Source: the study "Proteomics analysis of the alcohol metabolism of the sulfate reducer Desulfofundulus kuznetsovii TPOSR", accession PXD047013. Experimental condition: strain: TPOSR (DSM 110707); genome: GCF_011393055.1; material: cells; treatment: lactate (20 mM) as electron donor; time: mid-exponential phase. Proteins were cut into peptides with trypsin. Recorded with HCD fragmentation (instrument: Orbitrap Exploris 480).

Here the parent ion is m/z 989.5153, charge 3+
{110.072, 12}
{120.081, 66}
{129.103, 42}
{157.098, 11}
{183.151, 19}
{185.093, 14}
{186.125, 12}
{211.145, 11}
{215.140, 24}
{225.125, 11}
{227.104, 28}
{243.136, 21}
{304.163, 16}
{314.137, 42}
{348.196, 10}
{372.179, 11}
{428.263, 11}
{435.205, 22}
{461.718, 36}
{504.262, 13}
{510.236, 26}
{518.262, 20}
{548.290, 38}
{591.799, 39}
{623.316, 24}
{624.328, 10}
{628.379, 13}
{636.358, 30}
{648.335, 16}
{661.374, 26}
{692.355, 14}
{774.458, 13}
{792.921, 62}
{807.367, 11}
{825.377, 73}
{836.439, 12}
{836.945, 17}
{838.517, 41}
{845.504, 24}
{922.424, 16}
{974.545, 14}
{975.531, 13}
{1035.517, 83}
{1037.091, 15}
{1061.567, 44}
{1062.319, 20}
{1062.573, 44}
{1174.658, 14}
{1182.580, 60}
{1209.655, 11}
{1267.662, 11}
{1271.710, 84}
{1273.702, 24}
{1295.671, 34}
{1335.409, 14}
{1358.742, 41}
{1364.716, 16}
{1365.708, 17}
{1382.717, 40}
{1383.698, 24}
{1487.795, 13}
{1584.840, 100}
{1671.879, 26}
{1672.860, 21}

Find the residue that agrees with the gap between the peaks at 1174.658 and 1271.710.
The gap comes to 97.052. The residue that fits is proline (P), residue mass 97.053.

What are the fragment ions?
304.163: y(2) +ER
435.205: y(3) +M
548.290: y(4) +L
661.374: y(5) +L
774.458: y(6) +L
845.504: y(7) +A
974.545: y(8) +E
1061.567: y(9) +S
1174.658: y(10) +I
1271.710: y(11) +P
636.358: y(11)²⁺
1358.742: y(12) +S
1487.795: y(13) +E
1584.840: y(14) +P
792.921: y(14)²⁺
1671.879: y(15) +S
836.439: y(15)²⁺
510.236: b(5)
623.316: b(6) +I
825.377: b(8) +SD
922.424: b(9) +P
461.718: b(9)²⁺
1035.517: b(10) +I
518.262: b(10)²⁺
1182.580: b(11) +F
591.799: b(11)²⁺
1295.671: b(12) +L
648.335: b(12)²⁺
1382.717: b(13) +S
1062.573: y(19)-H2O²⁺
807.367: b(8)-H2O
129.103: internal GV-CO
157.098: internal GV
183.151: internal PI-CO
185.093: internal SP
211.145: internal PI
227.104: internal PE
314.137: internal SPE
348.196: internal FLS
110.072: immonium H
120.081: immonium F
836.945: y(15)²⁺ M+1

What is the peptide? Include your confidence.
1. SEHGVISDPIFLSPESPISEALLLMER (confidence 0.99)

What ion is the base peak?
The peak at m/z 1584.840 is y(14): the last 14 residues (PESPISEALLLMER), charge 1+.

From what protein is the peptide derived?
Inosine-5'-monophosphate dehydrogenase (guaB, A0A6N7IMK2, Desulfofundulus thermobenzoicus), residues 91 to 117 (shared; other genes: 1).

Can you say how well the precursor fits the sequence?
Calculated m/z: 989.5108; error: +4.5 ppm.

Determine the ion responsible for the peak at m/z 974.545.
Ion y(8) is the peak at m/z 974.545: the last 8 residues (EALLLMER), charge 1+.